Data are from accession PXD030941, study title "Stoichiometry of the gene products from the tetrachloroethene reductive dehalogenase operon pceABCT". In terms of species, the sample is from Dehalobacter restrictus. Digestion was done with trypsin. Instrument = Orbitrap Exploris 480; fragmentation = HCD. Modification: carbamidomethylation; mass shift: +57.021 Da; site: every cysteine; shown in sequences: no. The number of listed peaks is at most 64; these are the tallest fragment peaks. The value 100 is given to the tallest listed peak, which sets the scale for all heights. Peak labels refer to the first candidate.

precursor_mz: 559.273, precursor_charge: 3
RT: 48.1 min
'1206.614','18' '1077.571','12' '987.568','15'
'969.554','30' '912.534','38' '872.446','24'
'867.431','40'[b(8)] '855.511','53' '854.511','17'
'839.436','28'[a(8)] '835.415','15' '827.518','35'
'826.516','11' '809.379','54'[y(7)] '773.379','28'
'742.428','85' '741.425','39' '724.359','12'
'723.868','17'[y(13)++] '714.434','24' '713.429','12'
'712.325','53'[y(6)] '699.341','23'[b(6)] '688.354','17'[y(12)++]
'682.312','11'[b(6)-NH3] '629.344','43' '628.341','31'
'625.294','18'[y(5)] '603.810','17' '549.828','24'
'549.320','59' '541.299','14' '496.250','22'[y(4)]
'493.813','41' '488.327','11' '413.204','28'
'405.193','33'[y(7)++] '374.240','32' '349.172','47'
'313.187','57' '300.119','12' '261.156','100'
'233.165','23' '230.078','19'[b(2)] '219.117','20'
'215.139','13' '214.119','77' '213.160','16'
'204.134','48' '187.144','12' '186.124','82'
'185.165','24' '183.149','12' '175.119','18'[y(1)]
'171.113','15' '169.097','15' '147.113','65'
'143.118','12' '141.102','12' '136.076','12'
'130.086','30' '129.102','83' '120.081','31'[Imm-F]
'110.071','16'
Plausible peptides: {"DNALREPAPSESFSR": "99%"}
Mods: none; Elemental formula: C70H110N22O26; Bonds covered: 8 of 14; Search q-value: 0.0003; Protein: Cell division protein SepF (sepF, A0A857DLB3)
Probably mixed in: ERGATILLGGK [z=2] - y(1) (147.113); y(2) (204.134); y(3) (261.156); y(4) (374.240); b(6) (628.341); b(7) (741.425); b(8) (854.511)